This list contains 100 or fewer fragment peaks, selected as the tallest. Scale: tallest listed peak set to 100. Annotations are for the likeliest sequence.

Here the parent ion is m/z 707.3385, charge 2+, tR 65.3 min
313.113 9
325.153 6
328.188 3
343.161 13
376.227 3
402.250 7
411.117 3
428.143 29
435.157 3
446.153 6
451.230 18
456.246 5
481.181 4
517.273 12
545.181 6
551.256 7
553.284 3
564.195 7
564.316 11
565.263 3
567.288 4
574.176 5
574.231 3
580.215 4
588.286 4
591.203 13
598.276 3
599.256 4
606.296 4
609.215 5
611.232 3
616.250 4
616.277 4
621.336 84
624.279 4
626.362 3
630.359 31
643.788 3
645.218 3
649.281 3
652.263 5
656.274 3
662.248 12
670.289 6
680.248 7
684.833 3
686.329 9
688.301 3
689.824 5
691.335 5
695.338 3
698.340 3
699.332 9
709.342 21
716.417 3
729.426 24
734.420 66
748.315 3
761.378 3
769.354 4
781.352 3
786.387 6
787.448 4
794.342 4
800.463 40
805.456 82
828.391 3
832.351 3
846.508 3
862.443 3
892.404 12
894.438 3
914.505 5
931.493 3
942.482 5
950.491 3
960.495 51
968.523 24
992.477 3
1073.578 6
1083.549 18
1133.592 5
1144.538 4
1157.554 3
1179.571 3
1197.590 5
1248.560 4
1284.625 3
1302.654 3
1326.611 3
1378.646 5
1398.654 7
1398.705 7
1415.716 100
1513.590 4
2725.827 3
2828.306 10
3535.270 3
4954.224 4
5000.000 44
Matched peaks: {"313.113": "b3-H2O", "428.143": "b4-H2O", "446.153": "b4", "451.230": "y3", "564.316": "y4", "591.203": "b5-H2O", "609.215": "b5", "621.336": "y5", "662.248": "b6-H2O", "680.248": "b6", "734.420": "y6", "787.448": "y7-H2O", "805.456": "y7", "832.351": "b8-H2O", "968.523": "y8", "1083.549": "y9", "1179.571": "y10-H2O", "1197.590": "y10", "1284.625": "y11"}
Match: ESNDYALGLFER
ID confidence: 99%
Calculated monoisotopic mass: 1412.6572 Da
Precursor error: +3.7 ppm
Matched intensity: 38%
Bonds covered: 9 of 11
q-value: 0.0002
Measured neutral mass: 1412.662 Da
Order not shown by the fragments: F10-R12

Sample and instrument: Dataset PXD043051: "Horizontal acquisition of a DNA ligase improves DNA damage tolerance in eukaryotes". Organism of origin: Adineta vaga. Digest: trypsin. Data acquired on timsTOF Pro.